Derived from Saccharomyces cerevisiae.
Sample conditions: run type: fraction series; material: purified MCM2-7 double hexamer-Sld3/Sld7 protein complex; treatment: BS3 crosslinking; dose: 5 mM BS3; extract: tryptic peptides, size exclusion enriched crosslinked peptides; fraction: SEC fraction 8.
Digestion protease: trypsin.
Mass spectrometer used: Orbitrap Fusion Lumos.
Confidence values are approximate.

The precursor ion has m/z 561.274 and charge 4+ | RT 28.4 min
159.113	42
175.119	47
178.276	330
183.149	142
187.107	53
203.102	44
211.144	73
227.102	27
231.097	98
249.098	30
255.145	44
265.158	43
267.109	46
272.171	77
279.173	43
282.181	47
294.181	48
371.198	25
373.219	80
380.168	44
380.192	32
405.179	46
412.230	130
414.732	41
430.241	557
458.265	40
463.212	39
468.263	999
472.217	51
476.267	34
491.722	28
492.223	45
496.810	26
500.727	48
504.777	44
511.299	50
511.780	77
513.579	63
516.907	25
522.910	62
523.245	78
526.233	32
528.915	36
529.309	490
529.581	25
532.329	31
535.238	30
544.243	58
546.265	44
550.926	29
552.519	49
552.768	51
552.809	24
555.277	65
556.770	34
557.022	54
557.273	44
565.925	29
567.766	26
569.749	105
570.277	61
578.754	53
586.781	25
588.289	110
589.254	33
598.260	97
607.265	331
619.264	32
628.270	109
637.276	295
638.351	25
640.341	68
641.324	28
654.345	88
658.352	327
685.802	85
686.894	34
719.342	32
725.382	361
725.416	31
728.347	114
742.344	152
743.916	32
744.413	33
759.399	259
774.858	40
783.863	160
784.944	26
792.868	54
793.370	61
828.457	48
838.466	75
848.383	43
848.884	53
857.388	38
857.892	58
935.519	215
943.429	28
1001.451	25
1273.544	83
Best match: unassigned
Precursor neutral mass: 2241.067 Da